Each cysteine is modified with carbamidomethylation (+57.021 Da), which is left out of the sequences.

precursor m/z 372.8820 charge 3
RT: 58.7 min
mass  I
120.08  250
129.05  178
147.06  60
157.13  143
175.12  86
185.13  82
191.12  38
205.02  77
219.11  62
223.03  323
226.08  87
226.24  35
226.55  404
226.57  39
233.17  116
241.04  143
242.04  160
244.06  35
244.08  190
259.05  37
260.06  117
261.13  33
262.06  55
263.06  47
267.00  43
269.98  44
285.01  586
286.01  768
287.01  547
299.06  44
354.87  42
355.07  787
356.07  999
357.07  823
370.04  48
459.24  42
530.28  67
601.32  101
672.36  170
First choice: IFAIAAAFHR
Posterior probability: 0.90
Cleavages seen: 5 of 9; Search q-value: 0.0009; Measured neutral mass: 1115.624 Da; Stretches of unproven order: I1-I4, F8-H9
Annotated peaks:
120.08  imm(F)
175.12  y1
233.17  a2
459.24  y3
530.28  y4
601.32  y5
672.36  y6

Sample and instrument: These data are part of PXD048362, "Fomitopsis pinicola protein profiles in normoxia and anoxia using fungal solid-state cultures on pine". The analysed material came from Fomitopsis pinicola. Proteins were subjected to digestion with trypsin. Spectra were acquired on Orbitrap Exploris 480.